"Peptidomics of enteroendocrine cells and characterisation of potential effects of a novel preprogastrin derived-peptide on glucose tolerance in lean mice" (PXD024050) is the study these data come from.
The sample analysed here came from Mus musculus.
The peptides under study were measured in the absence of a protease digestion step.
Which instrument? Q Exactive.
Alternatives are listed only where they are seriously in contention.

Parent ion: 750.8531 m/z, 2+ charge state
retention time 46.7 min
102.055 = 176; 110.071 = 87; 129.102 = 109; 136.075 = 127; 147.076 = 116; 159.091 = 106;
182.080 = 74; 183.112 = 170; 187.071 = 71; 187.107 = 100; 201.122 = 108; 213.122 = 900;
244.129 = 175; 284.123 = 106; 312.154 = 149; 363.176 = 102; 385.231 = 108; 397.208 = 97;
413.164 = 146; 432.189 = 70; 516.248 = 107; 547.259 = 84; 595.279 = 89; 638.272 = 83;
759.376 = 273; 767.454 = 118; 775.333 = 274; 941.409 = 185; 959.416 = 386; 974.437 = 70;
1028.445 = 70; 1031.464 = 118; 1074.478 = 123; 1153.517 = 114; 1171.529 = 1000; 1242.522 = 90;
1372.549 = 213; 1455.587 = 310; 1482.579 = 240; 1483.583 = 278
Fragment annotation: y11 (1171.53), y2 (213.12), y7 (759.38), E immonium (102.06), b2-H2O (183.11), b3-H2O (312.15), internal-EPGE (413.16), y10 (1074.48), y11-H2O (1153.52), b2 (201.12), y5-H2O (516.25), internal-EPG (284.12), internal-PQH (363.18), y4 (397.21), H immonium (110.07), internal-PQHPS (547.26), internal-PGEEPQ (638.27), internal-GE (187.07)
Top hit: LSEPGEEPQHPSPP [fairly confident]
Elemental formula: C65H97N17O24
Intensity explained: 53%
Bond coverage: 6 of 13
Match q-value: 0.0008
Protein: Protein phosphatase 1 regulatory subunit 1B (Ppp1r1b, Q60829)
Residues: 181-194
Protein's organism: Mus musculus
Observed mass: 1499.692 Da
Residues the ladder does not order: L1-S2, G5-E7, P8-H10, P11-S12